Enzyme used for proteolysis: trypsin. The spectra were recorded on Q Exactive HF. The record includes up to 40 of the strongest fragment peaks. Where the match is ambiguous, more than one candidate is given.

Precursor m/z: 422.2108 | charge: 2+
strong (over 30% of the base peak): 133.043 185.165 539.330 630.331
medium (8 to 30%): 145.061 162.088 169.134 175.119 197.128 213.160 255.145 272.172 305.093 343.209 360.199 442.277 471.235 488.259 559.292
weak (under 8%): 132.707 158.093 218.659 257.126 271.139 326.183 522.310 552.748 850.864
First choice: SGC[+57.0215]PVAPR [99%]
Modifications: carbamidomethylation on C3
Cleavages seen: 6 of 7
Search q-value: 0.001
Protein's organism: Planoprotostelium fungivorum
Assigned peaks: imm(C(cam)) 133.043 | b2 145.061 | y1-NH3 158.093 | int PV-CO 169.134 | y1 175.119 | int PV 197.128 | y2-NH3 255.145 | y2 272.172 | b3 305.093 | y3-NH3 326.183 | y3 343.209 | y4 442.277 | y5 539.330